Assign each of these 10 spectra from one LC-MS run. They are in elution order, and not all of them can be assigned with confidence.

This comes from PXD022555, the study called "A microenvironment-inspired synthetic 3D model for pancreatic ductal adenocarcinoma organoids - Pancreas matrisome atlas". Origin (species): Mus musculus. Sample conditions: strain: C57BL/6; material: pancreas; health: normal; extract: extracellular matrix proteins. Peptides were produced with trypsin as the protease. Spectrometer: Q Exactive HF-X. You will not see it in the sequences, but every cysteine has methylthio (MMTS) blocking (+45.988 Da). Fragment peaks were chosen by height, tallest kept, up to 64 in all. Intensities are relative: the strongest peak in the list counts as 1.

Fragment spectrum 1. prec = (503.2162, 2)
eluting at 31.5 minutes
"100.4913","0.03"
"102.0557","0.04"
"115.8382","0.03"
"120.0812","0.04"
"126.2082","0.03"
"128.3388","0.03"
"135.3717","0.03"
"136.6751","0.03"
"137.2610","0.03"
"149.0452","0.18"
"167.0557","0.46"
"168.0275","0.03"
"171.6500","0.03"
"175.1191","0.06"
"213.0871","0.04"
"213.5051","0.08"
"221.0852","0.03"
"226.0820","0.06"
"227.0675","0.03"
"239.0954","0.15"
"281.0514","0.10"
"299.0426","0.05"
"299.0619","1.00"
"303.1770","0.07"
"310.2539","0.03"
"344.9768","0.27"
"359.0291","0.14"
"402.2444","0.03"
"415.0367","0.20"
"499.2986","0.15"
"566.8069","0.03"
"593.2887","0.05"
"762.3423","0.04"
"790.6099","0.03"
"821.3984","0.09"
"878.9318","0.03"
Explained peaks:
y1 +R 175.12
y3 +GA 303.18
y4 +V 402.24
y5 +P 499.30
y7 +NC 762.34
b2-H2O 226.08
b2-NH3 227.07
a1 102.06
Proposed peptide: ENNCPVGAR, probable
Mods: only the fixed ones | Calculated monoisotopic mass: 1004.4168 Da | Protein match: Collagen alpha-5(VI) chain (Col6a5, A6H584) | Protein positions: 1824-1832 | Organism: Mus musculus

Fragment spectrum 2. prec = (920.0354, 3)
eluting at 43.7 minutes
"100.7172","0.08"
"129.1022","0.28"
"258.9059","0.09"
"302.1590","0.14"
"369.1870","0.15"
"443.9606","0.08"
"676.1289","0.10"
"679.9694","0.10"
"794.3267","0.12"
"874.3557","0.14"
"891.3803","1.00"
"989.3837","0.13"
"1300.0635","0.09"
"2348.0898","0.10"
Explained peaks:
y7 794.33
y8 +P 891.38
b3 +RPD 369.19
b8 874.36
b9 +D 989.38
Proposed peptide: RPDGEGCIDENECQTKPGICENGR, possible

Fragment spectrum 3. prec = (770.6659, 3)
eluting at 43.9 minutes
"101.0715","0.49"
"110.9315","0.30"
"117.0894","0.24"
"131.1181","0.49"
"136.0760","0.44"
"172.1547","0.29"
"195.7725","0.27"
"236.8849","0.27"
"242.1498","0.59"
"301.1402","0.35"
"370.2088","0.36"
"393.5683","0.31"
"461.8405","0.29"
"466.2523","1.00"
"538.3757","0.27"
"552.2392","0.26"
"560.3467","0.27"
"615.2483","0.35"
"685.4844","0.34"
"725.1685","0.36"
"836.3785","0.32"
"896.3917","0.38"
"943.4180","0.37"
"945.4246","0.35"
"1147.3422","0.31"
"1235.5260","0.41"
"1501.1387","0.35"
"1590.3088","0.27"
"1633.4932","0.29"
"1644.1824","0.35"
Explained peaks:
y4 466.25
y5 +C 615.25
y8 +QSL 943.42
y10 +EY 1235.53
y16(2+) 896.39
b2 +IQ 242.15
b3 +Q 370.21
imm(Q) 101.07
imm(Y) 136.08
Proposed peptide: IQQCPGTETAEYQSLCPHGR, probable
Mods: only the fixed ones | Calculated monoisotopic mass: 2308.9697 Da | Protein match: Latent-transforming growth factor beta-binding protein 4 (Ltbp4, Q8K4G1) | Protein positions: 1262-1281 | Organism: Mus musculus

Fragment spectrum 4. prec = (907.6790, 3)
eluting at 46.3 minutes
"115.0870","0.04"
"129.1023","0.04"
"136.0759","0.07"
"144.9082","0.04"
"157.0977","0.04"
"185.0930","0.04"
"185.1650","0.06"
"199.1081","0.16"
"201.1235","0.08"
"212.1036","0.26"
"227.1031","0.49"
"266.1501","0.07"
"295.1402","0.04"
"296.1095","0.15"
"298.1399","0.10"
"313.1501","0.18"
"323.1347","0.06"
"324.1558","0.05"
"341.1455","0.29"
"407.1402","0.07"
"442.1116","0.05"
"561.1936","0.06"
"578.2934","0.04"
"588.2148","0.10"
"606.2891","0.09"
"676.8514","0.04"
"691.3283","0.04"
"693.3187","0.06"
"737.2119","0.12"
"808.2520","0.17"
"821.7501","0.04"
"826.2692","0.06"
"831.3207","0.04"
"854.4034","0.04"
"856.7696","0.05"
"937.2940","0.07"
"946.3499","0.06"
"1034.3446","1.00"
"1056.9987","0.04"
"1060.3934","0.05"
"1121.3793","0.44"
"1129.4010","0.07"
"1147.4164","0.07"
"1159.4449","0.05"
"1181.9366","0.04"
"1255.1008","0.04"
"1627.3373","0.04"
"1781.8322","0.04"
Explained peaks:
y2 +CK 296.11
y4 +YE 588.21
y5 +C 737.21
y6 +A 808.25
y7 +E 937.29
y8 +P 1034.34
y9 +S 1121.38
y9(2+) 561.19
b3 +GGP 212.10
b4 +E 341.15
b7 +PPA 606.29
b8 +S 693.32
y1-H2O 129.10
y3-H2O 407.14
y21-H2O(2+) 1181.94
b4-H2O 323.13
a4 313.15
a7 578.29
int. SP-CO 157.10
int. SP 185.09
int. PE-CO 199.11
int. SL 201.12
int. PE 227.10
int. PPA 266.15
int. PEA 298.14
int. PEP 324.16
int. CYE 442.11
imm(Y) 136.08
Proposed peptide: GGPEPPASSEM[+15.9949]DDNSLSPEACYECK, probable
Mods: oxidation on M11 | Calculated monoisotopic mass: 2720.0056 Da | Protein match: Fibrillin-1 (Fbn1, Q61554) | Protein positions: 2697-2721 | Organism: Mus musculus

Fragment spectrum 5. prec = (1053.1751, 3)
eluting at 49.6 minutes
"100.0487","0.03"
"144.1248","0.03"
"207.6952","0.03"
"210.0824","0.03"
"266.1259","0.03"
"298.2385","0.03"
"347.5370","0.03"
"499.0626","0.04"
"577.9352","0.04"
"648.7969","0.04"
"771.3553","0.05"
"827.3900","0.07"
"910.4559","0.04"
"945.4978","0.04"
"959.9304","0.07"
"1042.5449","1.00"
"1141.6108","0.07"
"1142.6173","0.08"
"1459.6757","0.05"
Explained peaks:
y8 945.50
y9 +P 1042.54
y10 +V 1141.61
b8 827.39
b15(2+) 771.36
y10 iso1 1142.62
Proposed peptide: IESSSSHVAEGQTLDLNCVVPGQAQVTWR, possible

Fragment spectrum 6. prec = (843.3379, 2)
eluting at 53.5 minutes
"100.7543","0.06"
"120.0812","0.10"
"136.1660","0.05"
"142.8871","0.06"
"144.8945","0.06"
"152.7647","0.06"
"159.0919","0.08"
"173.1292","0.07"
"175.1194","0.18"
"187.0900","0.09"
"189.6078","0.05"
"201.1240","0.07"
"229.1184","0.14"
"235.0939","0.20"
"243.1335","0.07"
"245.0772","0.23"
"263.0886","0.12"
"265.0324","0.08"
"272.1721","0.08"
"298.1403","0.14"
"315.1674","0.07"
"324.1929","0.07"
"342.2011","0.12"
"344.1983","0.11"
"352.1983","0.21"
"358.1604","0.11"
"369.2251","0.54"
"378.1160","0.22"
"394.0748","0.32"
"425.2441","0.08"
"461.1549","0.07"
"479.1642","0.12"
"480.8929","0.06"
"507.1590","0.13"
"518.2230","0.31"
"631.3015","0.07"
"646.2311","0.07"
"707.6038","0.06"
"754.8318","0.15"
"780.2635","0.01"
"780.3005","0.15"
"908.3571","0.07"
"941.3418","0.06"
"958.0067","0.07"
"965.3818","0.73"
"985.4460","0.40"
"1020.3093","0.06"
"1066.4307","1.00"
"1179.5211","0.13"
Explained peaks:
y1 +R 175.12
y2 +P 272.17
y3 +P 369.23
y4 +C 518.22
y5 +I 631.30
y6 +C 780.30
y7 +Q 908.36
y8 +G 965.38
y9 +T 1066.43
y10 +L 1179.52
b2 +LC 263.09
b3 +D 378.12
b4 +E 507.16
y3-NH3 352.20
b2-H2O 245.08
a2 235.09
a4 479.16
int. EL 243.13
int. CD 265.03
int. DEL 358.16
int. CDE 394.07
Proposed peptide: LCDELTGQCICPPR, confident
Mods: only the fixed ones | Calculated monoisotopic mass: 1684.6574 Da | Protein match: Laminin subunit alpha-5 (Lama5, Q61001) | Protein positions: 1495-1508 | Organism: Mus musculus

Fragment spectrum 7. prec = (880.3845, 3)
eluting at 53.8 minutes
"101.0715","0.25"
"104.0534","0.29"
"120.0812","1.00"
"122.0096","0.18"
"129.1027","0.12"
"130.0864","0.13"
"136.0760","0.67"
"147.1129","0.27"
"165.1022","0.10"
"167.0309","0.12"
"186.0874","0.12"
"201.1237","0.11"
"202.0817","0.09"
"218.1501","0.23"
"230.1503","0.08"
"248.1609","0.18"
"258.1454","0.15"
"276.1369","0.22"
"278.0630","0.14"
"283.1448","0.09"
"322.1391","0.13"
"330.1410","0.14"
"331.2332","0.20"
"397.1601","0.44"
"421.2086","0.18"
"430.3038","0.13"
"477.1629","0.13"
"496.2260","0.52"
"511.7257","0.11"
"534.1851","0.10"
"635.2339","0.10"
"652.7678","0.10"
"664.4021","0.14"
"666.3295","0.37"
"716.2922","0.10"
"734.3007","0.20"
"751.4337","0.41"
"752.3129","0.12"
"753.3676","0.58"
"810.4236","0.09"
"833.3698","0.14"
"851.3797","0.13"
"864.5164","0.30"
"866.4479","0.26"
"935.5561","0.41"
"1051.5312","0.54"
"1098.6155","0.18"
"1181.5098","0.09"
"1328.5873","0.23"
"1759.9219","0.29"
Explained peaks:
y1 +K 147.11
y2 +T 248.16
y3 +C 397.16
y4 +V 496.23
y6 +GI 666.33
y7 +S 753.37
y8 +L 866.45
y10 +GQ 1051.53
y12 +CQ 1328.59
b7 752.31
b8 +V 851.38
y1-H2O 129.10
y1-NH3 130.09
y2-H2O 230.15
b5-H2O 534.19
b6-H2O 635.23
b7-H2O 734.30
b8-H2O 833.37
int. QG 186.09
int. TV 201.12
int. SN 202.08
int. LSG 258.15
int. CQ 278.06
int. SNQ 330.14
imm(Q) 101.07
imm(M) 104.05
imm(F) 120.08
Proposed peptide: TGPCFTVVSNQMCQGQLSGIVCTK, probable
Mods: only the fixed ones | Calculated monoisotopic mass: 2638.1214 Da | Protein match: Fibrillin-1 (Fbn1, Q61554) | Protein positions: 183-206 | Organism: Mus musculus

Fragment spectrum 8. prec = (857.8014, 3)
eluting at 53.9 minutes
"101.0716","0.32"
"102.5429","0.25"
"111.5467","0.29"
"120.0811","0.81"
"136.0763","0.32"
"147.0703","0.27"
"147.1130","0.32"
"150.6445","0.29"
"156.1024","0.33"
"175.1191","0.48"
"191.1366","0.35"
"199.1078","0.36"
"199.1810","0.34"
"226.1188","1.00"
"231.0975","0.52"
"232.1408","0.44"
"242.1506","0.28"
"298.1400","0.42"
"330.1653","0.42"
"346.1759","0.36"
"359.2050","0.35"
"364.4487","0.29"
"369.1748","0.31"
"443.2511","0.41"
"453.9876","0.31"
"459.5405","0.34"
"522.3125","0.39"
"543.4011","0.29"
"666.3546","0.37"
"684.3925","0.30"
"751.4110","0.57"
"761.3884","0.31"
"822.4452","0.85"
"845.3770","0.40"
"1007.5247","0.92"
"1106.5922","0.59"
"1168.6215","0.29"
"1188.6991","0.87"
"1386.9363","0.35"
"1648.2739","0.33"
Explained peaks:
y1 +R 175.12
y7 751.41
y8 +A 822.45
y10 +GQ 1007.52
y11 +V 1106.59
y13(2+) +PQ 666.35
b2 +TE 231.10
b3 +V 330.17
b4 +L 443.25
b6 +QL 684.39
imm(Q) 101.07
imm(Y) 136.08
Proposed peptide: TEVLQLIQDLSPQVGQAYTGAALR, probable
Mods: none | Calculated monoisotopic mass: 2570.3704 Da | Protein match: VWFA domain-containing protein (Col6a6, B9EK79) | Protein positions: 289-312 | Organism: Mus musculus

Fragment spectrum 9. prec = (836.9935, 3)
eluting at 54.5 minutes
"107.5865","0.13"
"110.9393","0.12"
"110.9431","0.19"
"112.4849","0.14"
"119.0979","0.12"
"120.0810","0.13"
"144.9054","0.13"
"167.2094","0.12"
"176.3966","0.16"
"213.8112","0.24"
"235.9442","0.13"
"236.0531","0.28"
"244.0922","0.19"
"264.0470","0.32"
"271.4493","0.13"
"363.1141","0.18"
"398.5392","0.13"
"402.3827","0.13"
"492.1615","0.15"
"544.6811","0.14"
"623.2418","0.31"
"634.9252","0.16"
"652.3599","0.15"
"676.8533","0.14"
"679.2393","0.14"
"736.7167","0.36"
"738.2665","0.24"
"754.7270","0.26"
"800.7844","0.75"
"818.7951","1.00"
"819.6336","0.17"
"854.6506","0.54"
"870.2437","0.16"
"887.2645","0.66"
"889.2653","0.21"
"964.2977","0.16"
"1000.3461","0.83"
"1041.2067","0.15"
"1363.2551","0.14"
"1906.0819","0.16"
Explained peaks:
y5 623.24
y6 +D 738.27
y7 +C 887.26
y8 +L 1000.35
b2 +NC 264.05
b3 +V 363.11
y7-NH3 870.24
a2 236.05
int. NECV 492.16
Proposed peptide: NCVDINECVLNSLLCDNGQCR, probable
Mods: only the fixed ones | Calculated monoisotopic mass: 2507.9526 Da | Protein match: Fibrillin-1 (Fbn1, Q61554) | Protein positions: 764-784 | Organism: Mus musculus

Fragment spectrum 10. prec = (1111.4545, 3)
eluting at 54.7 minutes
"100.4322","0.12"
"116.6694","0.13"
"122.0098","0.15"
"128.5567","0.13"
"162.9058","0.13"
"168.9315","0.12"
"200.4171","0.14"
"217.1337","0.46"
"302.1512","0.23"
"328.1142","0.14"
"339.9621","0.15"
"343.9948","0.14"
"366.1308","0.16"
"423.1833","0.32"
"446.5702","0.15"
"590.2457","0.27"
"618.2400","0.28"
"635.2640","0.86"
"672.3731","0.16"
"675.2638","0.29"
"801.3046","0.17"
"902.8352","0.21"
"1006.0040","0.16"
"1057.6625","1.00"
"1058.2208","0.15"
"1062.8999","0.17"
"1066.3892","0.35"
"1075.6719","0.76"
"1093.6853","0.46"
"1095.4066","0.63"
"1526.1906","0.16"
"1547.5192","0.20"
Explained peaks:
y3 +VCR 423.18
y5 +PD 635.26
y12 1547.52
y15(2+) +SAV 902.84
y18(2+) +PDD 1066.39
b5 618.24
b6 +G 675.26
b8-H2O 801.30
a5 590.25
int. PFG 302.15
int. PDD 328.11
Proposed peptide: [-17.0265]-QICPFGSGIIVGPDDSAVDM[+15.9949]DECKEPDVCR, possible